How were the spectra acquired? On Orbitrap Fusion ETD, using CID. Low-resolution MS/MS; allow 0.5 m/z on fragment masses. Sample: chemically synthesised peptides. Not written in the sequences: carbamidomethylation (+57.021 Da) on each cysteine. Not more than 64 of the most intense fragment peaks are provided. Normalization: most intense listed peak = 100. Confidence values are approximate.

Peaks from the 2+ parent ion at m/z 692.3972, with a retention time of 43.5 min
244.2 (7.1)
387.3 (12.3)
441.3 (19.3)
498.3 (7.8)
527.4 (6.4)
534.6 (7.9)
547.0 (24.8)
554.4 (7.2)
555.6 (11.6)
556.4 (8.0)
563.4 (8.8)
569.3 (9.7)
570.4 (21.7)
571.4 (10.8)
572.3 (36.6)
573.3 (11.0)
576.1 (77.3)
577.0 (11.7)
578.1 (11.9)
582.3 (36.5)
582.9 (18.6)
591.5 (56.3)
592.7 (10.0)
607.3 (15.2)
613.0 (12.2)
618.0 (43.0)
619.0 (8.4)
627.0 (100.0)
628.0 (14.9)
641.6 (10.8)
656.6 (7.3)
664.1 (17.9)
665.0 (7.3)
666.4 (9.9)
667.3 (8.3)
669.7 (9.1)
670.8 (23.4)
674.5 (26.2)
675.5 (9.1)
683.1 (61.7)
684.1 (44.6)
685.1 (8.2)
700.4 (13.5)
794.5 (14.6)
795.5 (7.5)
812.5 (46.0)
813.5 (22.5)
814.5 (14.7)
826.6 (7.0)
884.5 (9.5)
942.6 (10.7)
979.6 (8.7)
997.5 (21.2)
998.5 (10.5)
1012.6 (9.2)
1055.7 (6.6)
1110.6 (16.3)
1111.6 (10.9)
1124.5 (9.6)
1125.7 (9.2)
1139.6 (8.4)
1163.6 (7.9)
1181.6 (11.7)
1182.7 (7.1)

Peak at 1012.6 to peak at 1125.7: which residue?
A residue mass of 113.1, that of leucine or isoleucine (L/I), matches the observed gap of 113.1.

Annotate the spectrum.
627.0 b12^2 | 683.1 precursor-H2O^2 | 591.5 b11^2 | 812.5 b7 | 572.3 y6 | 813.5 y8 | 997.5 b9 | 1110.6 b10 | 814.5 y8 13C | 794.5 b7-H2O | 700.4 y7 | 387.3 y4 | 1181.6 b11 | 573.3 y6 13C | 1111.6 b10 13C | 998.5 b9 13C | 666.4 b6-H2O | 884.5 y9 | 1125.7 y11 | 1012.6 y10 | 563.4 y11^2 | 979.6 b9-H2O | 1163.6 b11-H2O | 498.3 y5-NH3 | 795.5 b7-H2O 13C | 1182.7 b11 13C

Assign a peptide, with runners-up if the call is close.
EEIKALQGQLAAL (0.99)

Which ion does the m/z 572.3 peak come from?
mz=572.3; ion=y6; description=the last 6 residues (GQLAAL), charge 1+

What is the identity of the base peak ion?
m/z 627.0 is b12^2: the first 12 residues (EEIKALQGQLAA), charge 2+.

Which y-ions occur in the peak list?
y4, y6, y7, y8, y9, y10 and y11.

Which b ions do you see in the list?
b7, b9, b10, b11 and b12.